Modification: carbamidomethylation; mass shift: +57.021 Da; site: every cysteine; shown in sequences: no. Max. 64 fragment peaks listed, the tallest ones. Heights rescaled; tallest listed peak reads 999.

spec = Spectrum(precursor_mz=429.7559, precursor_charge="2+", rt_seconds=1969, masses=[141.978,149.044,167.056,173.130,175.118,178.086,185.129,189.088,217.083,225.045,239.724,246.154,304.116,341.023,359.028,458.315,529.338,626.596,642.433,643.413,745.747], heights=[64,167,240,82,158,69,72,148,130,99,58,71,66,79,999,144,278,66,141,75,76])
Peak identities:
175.118 → y1+
189.088 → a2+
217.083 → b2+
246.154 → y2+
458.315 → y4+
529.338 → y5+
642.433 → y6+
Peptide candidates:
1. SEIAVIAR, almost certain, 99%
Mods: none
Theoretical neutral mass: 857.4971 Da
Explained intensity: 33%
Order not fixed by the main ion series: S1-E2, V5-I6

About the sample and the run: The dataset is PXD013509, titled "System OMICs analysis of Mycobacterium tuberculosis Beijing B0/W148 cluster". Source species: Mycobacterium tuberculosis. The sample: material: cells; medium: Middlebrook 7H9 with OADC; extract: whole-cell lysate, in-gel trypsin digest. The protease used was trypsin. Recorded on Q Exactive.